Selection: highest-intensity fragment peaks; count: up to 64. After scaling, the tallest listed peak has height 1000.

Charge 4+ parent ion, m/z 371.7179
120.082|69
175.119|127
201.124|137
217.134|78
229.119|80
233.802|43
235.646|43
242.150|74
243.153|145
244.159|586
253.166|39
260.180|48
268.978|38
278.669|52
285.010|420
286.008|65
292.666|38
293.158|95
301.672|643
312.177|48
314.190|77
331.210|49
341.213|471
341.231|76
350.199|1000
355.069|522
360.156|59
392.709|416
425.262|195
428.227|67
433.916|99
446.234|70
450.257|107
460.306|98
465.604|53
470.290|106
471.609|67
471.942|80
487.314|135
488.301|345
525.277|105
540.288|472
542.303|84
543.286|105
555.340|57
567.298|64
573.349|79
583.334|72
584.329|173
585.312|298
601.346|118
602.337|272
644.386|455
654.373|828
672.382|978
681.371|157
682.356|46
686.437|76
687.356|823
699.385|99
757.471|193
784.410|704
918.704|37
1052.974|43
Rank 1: ALRFPSLPDGVRR 0.99
Modifications: none; Mass error: +0.4 ppm; Matched intensity: 54%; Backbone bonds with an ion: 10 of 12; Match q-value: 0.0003; Observed mass: 1482.842 Da; Residues the ladder does not order: G10-R12
Fragment assignments:
120.082|69 "immonium F"
175.119|127 "y1"
201.124|137 "int SL"
217.134|78 "?"
229.119|80 "?"
233.802|43 "y6^3"
235.646|43 "b4-18^2"
242.150|74 "?"
243.153|145 "?"
244.159|586 "y4^2"
253.166|39 "?"
260.180|48 "?"
268.978|38 "?"
278.669|52 "?"
285.010|420 "?"
286.008|65 "?"
292.666|38 "y5-18^2"
293.158|95 "y5-17^2"
301.672|643 "y5^2"
312.177|48 "?"
314.190|77 "y2-17"
331.210|49 "?"
341.213|471 "?"
341.231|76 "b3"
350.199|1000 "y6^2"
355.069|522 "?"
360.156|59 "?"
392.709|416 "?"
425.262|195 "?"
428.227|67 "int DGVR"
433.916|99 "y11^3"
446.234|70 "?"
450.257|107 "y8^2"
460.306|98 "a4"
465.604|53 "?"
470.290|106 "b4-18"
471.609|67 "y12^3"
471.942|80 "y12^3 iso1"
487.314|135 "y4"
488.301|345 "b4"
525.277|105 "int PDGVR"
540.288|472 "?"
542.303|84 "?"
543.286|105 "?"
555.340|57 "?"
567.298|64 "?"
573.349|79 "?"
583.334|72 "?"
584.329|173 "y5-18"
585.312|298 "y5-17"
601.346|118 "?"
602.337|272 "y5"
644.386|455 "a6"
654.373|828 "b6-18"
672.382|978 "b6"
681.371|157 "?"
682.356|46 "?"
686.437|76 "?"
687.356|823 "?"
699.385|99 "y6"
757.471|193 "?"
784.410|704 "?"
918.704|37 "?"
1052.974|43 "?"

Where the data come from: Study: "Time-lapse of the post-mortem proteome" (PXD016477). Taxonomy: Mus musculus. Dentaries cleaned, crushed, HCl-demineralised; pellet resuspended in ammonium bicarbonate/DTT/urea, trypsin digested; nano-LC C18 120 min gradient on Q Exactive, DDA top-10, label-free spectral counting. The sample: strain: CBB6F1; material: mandible (dentary); genotype: wild type; treatment: post-mortem at 21 °C; time: 24 h post-mortem. The protease here was trypsin. MS/MS acquired on Q Exactive.